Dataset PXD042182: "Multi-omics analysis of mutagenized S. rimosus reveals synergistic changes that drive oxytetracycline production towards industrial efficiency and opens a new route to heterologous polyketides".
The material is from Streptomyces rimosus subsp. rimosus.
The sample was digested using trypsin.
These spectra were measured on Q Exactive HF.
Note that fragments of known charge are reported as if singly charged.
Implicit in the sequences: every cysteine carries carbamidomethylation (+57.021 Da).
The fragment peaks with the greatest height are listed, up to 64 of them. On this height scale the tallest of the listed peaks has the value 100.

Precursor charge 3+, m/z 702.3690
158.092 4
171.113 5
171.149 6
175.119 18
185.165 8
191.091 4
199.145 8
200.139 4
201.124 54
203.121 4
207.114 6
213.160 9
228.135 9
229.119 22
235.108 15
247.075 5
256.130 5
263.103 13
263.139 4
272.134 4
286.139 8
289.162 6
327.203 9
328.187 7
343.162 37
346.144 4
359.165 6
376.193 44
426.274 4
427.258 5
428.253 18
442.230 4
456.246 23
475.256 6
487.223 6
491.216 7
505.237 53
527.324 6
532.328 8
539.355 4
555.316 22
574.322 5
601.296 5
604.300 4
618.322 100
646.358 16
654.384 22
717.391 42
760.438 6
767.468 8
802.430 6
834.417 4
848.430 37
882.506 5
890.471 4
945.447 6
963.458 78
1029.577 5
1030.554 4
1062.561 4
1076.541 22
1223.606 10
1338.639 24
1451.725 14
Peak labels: 158.092 = y1-NH3+, 171.113 = LG internal, 171.149 = VV-CO internal, 175.119 = y1+, 185.165 = IV-CO internal, 199.145 = VV internal, 201.124 = a2+, 213.160 = IV internal, 228.135 = LGG internal, 229.119 = b2+, 235.108 = DF-CO internal, 247.075 = DM internal, 263.103 = DF internal, 272.134 = y2-NH3+, 286.139 = b3+, 289.162 = y2+, 327.203 = GGIV internal, 328.187 = VID internal, 343.162 = b4+, 346.144 = DMV internal, 359.165 = y3-NH3+, 376.193 = y3+, 427.258 = VVID internal, 428.253 = a5+, 456.246 = b5+, 475.256 = VIDF internal, 487.223 = y4-H2O+, 491.216 = DFID internal, 505.237 = y4+, 555.316 = b6+, 601.296 = y5-NH3+, 618.322 = y5+, 654.384 = b7+, 717.391 = y6+, 767.468 = b8+, 848.430 = y7+, 945.447 = y8-H2O+, 963.458 = y8+, 1076.541 = y9+, 1223.606 = y10+, 1338.639 = y11+, 1451.725 = y12+
Top candidate: DLGGIVVIDFIDMVLESNR
Confidence: 0.99
Formula: C93H153N23O30S
Error: -1.1 ppm
Intensity explained: 87%
Bonds covered: 17 of 18
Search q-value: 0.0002
Species: Streptomyces rimosus
Observed mass: 2104.085 Da
Order not shown by the fragments: D1-L2